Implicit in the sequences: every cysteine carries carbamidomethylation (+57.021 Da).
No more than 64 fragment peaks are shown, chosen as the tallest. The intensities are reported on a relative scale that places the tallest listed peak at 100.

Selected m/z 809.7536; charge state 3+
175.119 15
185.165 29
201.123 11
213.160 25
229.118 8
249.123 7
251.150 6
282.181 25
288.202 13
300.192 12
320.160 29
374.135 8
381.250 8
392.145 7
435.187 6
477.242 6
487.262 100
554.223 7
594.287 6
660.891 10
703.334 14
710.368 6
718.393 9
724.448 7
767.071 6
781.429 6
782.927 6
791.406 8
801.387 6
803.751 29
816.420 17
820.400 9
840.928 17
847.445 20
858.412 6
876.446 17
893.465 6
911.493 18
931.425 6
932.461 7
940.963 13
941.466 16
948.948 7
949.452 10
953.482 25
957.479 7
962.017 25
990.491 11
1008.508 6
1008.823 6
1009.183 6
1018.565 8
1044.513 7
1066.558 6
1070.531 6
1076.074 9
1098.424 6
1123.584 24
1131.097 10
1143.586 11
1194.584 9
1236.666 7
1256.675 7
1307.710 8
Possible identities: {"EFDLTKEEDLAALRHEIELR": "very strong"}
Formula: C106H171N29O36
Intensity explained: 28%
Bonds covered: 10 of 19
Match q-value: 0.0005
Neutral mass: 2426.239 Da
Residues the ladder does not order: E1-F2, E8-D9, L10-R14, H15-E18
Annotated peaks: 175.119 y1+, 249.123 a2+, 288.202 y2+, 374.135 b3-H2O+, 392.145 b3+, 660.891 y11++, 782.927 y13++, 803.751 prec-H2O+++, 816.420 b14++, 847.445 y14++, 911.493 y15++, 940.963 b16-NH3++, 941.466 b16-NH3++ iso1, 962.017 y16++, 1018.565 y17++, 1070.531 b18++, 1076.074 y18++
Probably mixed in: VLSVCSSNKPAIVEAGGMQALGLHLTDPSQR, 4+, precursor 809.67. Ions: 213.160 b2+, 300.192 b3+, 487.262 y4+, 703.334 y6+, 953.482 y8+, 1066.558 y9+, 1123.584 y10+, 1143.586 b11+, 1236.666 y11+, 1307.710 y12+

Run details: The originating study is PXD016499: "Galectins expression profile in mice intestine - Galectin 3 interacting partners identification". Species sampled: Mus musculus. Sample details: strain: C57BL/6; material: jejunum enterocytes. The peptides come from proteins digested with trypsin. Frag. method: HCD.